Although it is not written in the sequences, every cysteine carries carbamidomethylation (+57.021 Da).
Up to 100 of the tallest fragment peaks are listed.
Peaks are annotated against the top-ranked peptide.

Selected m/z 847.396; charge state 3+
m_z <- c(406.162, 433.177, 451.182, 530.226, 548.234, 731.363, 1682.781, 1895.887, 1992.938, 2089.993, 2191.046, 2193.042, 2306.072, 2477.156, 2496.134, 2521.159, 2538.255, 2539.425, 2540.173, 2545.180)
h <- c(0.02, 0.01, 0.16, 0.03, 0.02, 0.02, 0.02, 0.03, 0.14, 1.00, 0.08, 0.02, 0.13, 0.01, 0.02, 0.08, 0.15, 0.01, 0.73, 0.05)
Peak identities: 1895.887 (y15); 1992.938 (y16 +P); 2089.993 (y17 +P); 2191.046 (y18 +T); 2306.072 (y19 +D); 451.182 (b4); 548.234 (b5 +P); 433.177 (b4-H2O); 530.226 (b5-H2O); 2540.173 (p)
Peptide candidates:
1. SFDTPPPPM(ox)DEK(but)HNYYTSISK (unlikely)
Neutral mass: 2539.166 Da

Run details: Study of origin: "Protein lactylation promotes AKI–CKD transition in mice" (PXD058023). Taxon: Mus musculus. Experimental condition: material: kidney. Digested with trypsin. Run on timsTOF Pro. Note that fragments of known charge are reported as if singly charged.